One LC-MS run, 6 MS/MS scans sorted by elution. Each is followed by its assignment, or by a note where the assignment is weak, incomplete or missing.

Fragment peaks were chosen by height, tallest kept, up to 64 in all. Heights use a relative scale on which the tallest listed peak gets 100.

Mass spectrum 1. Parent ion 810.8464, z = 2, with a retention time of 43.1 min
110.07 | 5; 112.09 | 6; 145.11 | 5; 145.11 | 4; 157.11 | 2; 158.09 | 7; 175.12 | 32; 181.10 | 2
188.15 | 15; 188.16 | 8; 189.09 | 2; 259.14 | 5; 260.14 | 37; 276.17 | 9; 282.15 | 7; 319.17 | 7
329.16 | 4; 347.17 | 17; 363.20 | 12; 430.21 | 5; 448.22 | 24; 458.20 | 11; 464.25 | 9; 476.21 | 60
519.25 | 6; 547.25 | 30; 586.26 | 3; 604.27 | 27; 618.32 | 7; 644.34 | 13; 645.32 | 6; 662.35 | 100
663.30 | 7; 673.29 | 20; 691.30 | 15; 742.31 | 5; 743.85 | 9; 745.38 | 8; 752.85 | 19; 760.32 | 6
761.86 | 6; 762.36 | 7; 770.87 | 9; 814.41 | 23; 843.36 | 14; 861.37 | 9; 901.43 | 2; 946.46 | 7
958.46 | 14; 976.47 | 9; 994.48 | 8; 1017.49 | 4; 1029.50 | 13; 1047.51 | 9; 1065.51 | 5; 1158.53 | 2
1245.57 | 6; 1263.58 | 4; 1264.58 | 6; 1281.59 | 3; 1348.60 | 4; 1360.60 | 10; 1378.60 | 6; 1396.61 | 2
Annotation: 175.12 y1, 276.17 y2, 363.20 y3, 464.25 y4, 662.35 y6, 843.36 y7, 260.14 b1, 347.17 b2, 476.21 b3, 547.25 b4, 604.27 b5, 691.30 b6, 157.11 y1-H2O, 158.09 y1-NH3, 259.14 y2-NH3, 644.34 y6-H2O, 645.32 y6-NH3, 745.38 y7-H3PO4, 976.47 y10-H3PO4, 1047.51 y11-H3PO4, 1263.58 y13-H3PO4, 329.16 b2-H2O, 458.20 b3-H2O, 586.26 b5-H2O, 673.29 b6-H2O, 760.32 b7-H2O, 861.37 b8-H3PO4, 1348.60 b13-H3PO4, 319.17 a2, 448.22 a3, 519.25 a4, 761.86 parent-H3PO4(2+), 189.09 int(TS), 112.09 R-NH3 immonium, 145.11 cleaved tag, 762.36 parent-H3PO4(2+)+i, 1264.58 y13-H3PO4+i
Best match: [iTRAQ4plex]-DSEAGSST[Phospho]PTTSTR 0.95

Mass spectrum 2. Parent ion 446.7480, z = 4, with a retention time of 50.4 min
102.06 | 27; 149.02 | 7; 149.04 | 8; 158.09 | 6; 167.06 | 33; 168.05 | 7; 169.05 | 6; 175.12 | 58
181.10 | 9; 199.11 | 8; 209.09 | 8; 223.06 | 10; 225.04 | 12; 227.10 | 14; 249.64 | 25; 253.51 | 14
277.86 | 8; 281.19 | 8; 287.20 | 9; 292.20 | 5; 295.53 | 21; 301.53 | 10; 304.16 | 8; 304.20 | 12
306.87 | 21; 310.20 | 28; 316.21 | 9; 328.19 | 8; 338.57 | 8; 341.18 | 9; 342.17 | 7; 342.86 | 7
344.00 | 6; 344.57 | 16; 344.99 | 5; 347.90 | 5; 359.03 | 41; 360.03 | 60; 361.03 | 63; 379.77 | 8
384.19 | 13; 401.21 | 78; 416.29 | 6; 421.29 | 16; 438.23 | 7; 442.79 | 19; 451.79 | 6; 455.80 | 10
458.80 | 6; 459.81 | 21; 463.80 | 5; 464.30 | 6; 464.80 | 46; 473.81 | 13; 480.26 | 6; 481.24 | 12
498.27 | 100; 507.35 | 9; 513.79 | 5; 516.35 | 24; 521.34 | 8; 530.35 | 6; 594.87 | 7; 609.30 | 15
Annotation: 175.12 y1, 304.16 y2, 401.21 y3, 498.27 y4, 249.64 y4(2+), 158.09 y1-NH3, 384.19 y3-NH3, 480.26 y4-H2O, 481.24 y4-NH3, 609.30 y5-H2O, 379.77 b3-H3PO4(2+), 473.81 b5-H3PO4(2+), 513.79 b5-H2O(2+), 530.35 b6-H3PO4(2+), 594.87 b7-H3PO4(2+), 102.06 E immonium
Best match: [iTRAQ4plex]-K[iTRAQ4plex]K[iTRAQ4plex]S[Phospho]TSLEPPER 0.75; else [iTRAQ4plex]-K[iTRAQ4plex]K[iTRAQ4plex]STS[Phospho]LEPPER 0.15; else [iTRAQ4plex]-K[iTRAQ4plex]K[iTRAQ4plex]ST[Phospho]SLEPPER 0.10

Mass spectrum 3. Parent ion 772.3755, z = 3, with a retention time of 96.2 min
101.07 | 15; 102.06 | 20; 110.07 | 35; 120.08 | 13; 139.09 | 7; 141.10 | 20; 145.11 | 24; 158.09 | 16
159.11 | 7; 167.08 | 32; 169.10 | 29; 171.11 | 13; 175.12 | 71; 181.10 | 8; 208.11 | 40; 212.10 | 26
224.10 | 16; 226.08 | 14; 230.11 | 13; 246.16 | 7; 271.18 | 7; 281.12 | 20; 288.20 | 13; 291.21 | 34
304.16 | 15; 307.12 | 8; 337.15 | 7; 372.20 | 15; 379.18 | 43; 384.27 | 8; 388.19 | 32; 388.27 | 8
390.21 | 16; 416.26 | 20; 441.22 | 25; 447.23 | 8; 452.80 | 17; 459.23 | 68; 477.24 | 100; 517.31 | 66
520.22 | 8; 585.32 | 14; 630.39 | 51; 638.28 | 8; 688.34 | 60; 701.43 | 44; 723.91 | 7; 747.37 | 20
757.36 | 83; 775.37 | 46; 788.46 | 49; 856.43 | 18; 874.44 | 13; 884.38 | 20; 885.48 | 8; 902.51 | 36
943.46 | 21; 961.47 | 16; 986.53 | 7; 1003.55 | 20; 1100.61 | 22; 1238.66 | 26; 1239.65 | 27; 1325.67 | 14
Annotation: 175.12 y1, 288.20 y2, 416.26 y3, 517.31 y4, 630.39 y5, 701.43 y6, 788.46 y7, 902.51 y8, 1003.55 y9, 1100.61 y10, 246.16 b1, 390.21 b3, 477.24 b4, 688.34 b6, 775.37 b7, 874.44 b8, 961.47 b9, 158.09 y1-NH3, 271.18 y2-NH3, 885.48 y8-NH3, 986.53 y9-NH3, 585.32 y11-H3PO4(2+), 372.20 b3-H2O, 459.23 b4-H2O, 757.36 b7-H2O, 856.43 b8-H2O, 943.46 b9-H2O, 747.37 a7, 212.10 int(PN), 230.11 int(TQ), 101.07 Q immonium, 145.11 cleaved tag
Best match: [iTRAQ4plex]-TGSSPNSVSSS[Phospho]PTNSAITQLR 0.95

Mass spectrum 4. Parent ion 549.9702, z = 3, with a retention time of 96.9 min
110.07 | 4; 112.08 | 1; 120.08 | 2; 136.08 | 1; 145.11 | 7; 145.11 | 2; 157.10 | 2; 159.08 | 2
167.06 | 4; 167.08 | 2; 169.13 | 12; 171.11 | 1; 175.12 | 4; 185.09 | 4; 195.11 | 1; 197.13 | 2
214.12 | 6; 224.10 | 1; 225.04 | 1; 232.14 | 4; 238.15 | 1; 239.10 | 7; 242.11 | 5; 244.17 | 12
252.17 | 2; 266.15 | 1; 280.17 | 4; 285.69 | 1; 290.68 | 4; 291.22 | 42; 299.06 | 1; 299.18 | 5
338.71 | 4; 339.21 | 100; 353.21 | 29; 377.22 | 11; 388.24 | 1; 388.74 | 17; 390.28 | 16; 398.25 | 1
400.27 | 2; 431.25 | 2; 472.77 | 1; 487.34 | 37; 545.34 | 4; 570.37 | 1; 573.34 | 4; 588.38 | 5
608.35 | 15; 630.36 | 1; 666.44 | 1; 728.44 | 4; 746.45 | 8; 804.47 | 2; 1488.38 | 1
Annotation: 291.22 y1, 390.28 y2, 487.34 y3, 244.17 y3(2+), 588.38 y4, 746.45 y6, 232.14 b1, 570.37 y4-H2O, 285.69 y4-H2O(2+), 728.44 y6-H2O, 608.35 b5-H3PO4, 804.47 b7-H3PO4, 398.25 a3, 145.11 cleaved tag
Best match: [iTRAQ4plex]-SPPLS[Phospho]PVGTTPVK[iTRAQ4plex] 0.99

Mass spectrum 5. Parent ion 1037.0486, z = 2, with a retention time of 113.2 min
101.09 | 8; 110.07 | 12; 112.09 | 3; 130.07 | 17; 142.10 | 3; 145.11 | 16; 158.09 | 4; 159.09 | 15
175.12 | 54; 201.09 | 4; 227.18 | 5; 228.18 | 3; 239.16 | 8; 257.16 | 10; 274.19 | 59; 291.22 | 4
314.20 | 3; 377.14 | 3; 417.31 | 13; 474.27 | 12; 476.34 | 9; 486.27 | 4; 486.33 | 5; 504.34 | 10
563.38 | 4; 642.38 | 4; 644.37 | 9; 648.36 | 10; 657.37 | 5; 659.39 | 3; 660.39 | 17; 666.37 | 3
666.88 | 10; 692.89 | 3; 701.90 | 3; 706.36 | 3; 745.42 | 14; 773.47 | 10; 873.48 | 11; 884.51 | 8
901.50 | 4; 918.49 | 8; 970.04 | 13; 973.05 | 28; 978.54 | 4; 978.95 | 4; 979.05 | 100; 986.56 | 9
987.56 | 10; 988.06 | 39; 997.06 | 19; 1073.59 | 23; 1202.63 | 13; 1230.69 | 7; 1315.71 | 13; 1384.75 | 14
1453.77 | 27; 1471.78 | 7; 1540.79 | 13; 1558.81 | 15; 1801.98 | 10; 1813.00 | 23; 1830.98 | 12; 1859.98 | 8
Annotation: 175.12 y1, 274.19 y2, 474.27 y4, 644.37 y6, 745.42 y7, 873.48 y8, 986.56 y9, 1073.59 y10, 1202.63 y11, 1315.71 y12, 417.31 b1, 504.34 b2, 158.09 y1-NH3, 257.16 y2-NH3, 1384.75 y13-H3PO4, 1471.78 y14-H3PO4, 1558.81 y15-H3PO4, 486.33 b2-H2O, 660.39 b4-H3PO4, 773.47 b5-H3PO4, 1230.69 b9-H3PO4, 666.37 b10-H3PO4(2+), 706.36 b10-H2O(2+), 701.90 b11-H3PO4(2+), 476.34 a2, 563.38 a3, 988.06 parent-H3PO4(2+), 201.09 int(AE), 112.09 R-NH3 immonium, 145.11 cleaved tag
Best match: [iTRAQ4plex]-K[iTRAQ4plex]SSS[Phospho]LESLQTAVAEVR 0.95

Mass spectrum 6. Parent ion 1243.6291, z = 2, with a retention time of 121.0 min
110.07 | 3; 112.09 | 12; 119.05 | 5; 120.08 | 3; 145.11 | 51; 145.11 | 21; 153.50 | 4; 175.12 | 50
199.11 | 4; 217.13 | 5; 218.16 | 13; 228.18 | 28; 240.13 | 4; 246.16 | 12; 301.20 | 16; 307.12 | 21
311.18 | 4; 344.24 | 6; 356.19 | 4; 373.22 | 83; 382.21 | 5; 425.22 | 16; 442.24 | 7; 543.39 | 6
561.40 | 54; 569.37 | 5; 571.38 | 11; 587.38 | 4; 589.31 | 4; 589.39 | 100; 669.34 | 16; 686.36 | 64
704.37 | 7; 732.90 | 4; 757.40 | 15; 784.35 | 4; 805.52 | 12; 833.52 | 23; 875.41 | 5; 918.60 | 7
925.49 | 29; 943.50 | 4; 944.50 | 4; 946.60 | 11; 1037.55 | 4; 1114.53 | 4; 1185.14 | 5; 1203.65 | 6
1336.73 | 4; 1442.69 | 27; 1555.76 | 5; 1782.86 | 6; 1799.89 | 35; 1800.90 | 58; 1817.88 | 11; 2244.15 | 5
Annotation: 175.12 y1, 373.22 y3, 784.35 y6, 246.16 b1, 589.39 b3, 833.52 b5, 946.60 b6, 356.19 y3-NH3, 442.24 y4-H3PO4, 589.31 y5-H3PO4, 686.36 y6-H3PO4, 757.40 y7-H3PO4, 925.49 y9-H3PO4, 1442.69 y14-H3PO4, 1799.89 y17-H3PO4, 571.38 b3-H2O, 218.16 a1, 561.40 a3, 805.52 a5, 918.60 a6, 199.11 int(PT), 240.13 int(PAA), 344.24 int(AK[iTRAQ4plex]), 112.09 R-NH3 immonium, 120.08 F immonium, 145.11 cleaved tag, 1800.90 y17-H3PO4+i
Best match: [iTRAQ4plex]-TAK[iTRAQ4plex]PFLGSMNQPAAPFS[Phospho]PTR 0.99

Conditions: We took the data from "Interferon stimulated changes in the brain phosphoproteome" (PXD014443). Sample species: Mus musculus. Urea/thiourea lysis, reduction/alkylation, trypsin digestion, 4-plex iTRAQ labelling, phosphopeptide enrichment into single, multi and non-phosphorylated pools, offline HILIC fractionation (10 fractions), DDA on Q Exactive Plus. Recorded for this sample: material: primary astrocytes; extract: singly phosphorylated peptides; fraction: 2. Proteins were subjected to digestion with trypsin.